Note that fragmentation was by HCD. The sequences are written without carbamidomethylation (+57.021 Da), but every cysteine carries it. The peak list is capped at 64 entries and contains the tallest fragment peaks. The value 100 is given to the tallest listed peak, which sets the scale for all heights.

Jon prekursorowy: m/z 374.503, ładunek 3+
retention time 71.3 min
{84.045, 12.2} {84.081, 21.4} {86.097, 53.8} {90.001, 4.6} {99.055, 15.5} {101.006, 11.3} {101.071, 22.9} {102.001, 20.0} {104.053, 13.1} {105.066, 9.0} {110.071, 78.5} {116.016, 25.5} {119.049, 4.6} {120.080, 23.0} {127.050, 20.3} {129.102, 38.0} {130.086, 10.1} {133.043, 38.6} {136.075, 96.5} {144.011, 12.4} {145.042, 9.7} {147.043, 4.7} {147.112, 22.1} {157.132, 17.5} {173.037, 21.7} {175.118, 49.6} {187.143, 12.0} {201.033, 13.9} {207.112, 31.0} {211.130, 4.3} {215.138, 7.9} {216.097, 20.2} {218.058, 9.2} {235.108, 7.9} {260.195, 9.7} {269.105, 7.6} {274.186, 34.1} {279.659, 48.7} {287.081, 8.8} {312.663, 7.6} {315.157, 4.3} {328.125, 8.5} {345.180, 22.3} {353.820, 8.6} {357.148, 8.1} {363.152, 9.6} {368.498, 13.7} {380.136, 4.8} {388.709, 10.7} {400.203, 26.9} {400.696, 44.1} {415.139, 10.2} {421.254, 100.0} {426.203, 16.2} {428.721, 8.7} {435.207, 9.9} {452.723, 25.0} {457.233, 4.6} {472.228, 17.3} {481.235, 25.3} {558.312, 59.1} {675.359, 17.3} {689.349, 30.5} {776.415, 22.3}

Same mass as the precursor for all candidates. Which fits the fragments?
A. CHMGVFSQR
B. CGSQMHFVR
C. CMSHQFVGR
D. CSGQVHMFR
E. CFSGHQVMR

B: CGSQMHFVR.

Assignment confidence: almost certain
Assigned peaks: y3 (421.254) | immonium H (110.071) | y4 (558.312) | y1 (175.118) | y4^2 (279.659) | y6-17^2 (400.696) | a1 (133.043) | y2 (274.186) | y5 (689.349) | y8^2 (481.235) | y7^2 (452.723) | immonium F (120.080) | immonium Q (101.071) | y5^2 (345.180) | int SQ (216.097) | y8-18^2 (472.228) | precursor-18^3 (368.498) | immonium M (104.053) | immonium Q-17 (84.045) | b4-18 (415.139) | b2 (218.058) | b3-18 (287.081) | int MH (269.105) | y3^2 (211.130)